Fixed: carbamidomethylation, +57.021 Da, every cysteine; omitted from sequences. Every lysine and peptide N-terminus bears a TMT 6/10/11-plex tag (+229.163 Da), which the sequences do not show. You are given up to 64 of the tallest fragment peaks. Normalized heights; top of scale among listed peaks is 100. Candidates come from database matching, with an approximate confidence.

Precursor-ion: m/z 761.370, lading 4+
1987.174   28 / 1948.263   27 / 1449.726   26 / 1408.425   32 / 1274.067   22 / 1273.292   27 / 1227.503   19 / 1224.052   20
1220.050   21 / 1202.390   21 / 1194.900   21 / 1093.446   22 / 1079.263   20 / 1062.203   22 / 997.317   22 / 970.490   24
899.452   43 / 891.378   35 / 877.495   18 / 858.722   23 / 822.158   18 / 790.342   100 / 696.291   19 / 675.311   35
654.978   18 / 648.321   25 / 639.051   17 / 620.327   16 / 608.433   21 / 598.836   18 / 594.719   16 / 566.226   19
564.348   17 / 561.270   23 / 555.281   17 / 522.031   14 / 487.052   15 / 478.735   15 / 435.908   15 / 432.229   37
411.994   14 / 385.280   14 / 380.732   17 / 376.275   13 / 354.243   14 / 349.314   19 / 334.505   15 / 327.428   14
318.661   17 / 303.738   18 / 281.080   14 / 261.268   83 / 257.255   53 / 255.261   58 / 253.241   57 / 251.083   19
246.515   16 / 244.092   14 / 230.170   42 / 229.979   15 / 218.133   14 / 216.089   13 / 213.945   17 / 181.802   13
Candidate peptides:
#1 SDENDTSDQSGADSEIDEQGKK: very likely
Modifications: only the fixed ones; Molecular formula: C114[13C]12H203N30[15N]3O53; Monoisotopic mass: 3041.4518 Da; Explained intensity: 20%; Cleavages seen: 7 of 21; From protein: LIM domain-binding protein 3 (MGAL_10B062920, A0A8B6DNG4); Protein's organism: Mytilus galloprovincialis; Measured neutral mass: 3041.451 Da
Peaks accounted for:
ion	m/z
cleaved tag	230.170
y1	376.275
b2	432.229
b3	561.270
b4	675.311
b5	790.342
b6	891.378
b8	1093.446

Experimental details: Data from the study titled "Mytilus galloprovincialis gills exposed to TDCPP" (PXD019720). The sample derives from Mytilus galloprovincialis. Sample conditions: run type: fraction series; material: gills; mixed conditions: control, solvent control (acetone) and TDCPP 10 µg/L at 7 and 28 days; extract: high pH reversed-phase peptide fraction; fraction: fraction 1. Digestion protease: trypsin. Instrument for these spectra: LTQ Orbitrap Elite.